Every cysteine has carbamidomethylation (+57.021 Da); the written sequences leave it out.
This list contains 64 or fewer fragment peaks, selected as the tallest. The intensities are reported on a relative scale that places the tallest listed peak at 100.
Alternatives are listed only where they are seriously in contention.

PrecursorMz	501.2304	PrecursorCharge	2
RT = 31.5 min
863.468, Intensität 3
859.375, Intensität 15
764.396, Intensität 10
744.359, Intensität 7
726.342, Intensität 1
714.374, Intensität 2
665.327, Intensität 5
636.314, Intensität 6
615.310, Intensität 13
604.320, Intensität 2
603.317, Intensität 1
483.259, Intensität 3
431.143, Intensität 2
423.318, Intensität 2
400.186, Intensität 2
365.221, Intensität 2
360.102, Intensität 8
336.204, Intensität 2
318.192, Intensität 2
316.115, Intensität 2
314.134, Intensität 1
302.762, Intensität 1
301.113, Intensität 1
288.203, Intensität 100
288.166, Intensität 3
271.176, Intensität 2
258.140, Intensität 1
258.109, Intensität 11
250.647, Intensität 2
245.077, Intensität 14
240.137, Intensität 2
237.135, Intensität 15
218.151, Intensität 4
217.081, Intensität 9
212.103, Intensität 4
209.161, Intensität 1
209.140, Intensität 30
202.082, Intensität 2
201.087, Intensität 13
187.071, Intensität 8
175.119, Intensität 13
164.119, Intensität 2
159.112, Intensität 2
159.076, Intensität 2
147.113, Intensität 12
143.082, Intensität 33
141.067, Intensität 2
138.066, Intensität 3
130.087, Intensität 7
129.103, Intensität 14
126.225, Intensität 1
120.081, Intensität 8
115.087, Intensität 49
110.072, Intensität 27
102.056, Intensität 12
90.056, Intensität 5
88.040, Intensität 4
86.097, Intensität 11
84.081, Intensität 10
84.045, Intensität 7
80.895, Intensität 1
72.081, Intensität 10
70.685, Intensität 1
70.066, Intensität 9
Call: AADEDPDLR
Estimated probability: 0.99
Not ruled out: nothing close
Mods: none
Theoretical neutral mass: 1000.4462 Da
Bonds covered: 6 of 8
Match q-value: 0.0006
From protein: Alpha-soluble NSF attachment protein (alphaSnap, Q23983)
Neutral mass: 1000.446 Da
Order not fixed by the main ion series: P6-D7
Assignments: 70.066 Imm-P; 84.045 Imm-E-18; 86.097 Imm-L/I; 88.040 Imm-D; 102.056 Imm-E; 115.087 a2; 143.082 b2; 159.076 int. AD-28; 175.119 y1; 187.071 int. AD; 217.081 int. DE-28; 245.077 int. DE; 250.647 y4^2; 258.109 b3; 271.176 y2-17; 288.203 y2; 316.115 int. ADE; 360.102 int. DED; 431.143 int. ADED; 483.259 y4-17; 615.310 y5; 726.342 y6-18; 744.359 y6; 859.375 y7

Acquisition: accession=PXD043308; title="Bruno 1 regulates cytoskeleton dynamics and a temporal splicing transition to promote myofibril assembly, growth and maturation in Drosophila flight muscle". Organism of origin: Drosophila melanogaster. Experimental condition: material: flight muscle. enzyme=trypsin. Instrument used: Q Exactive HF. Fragmentation used: HCD.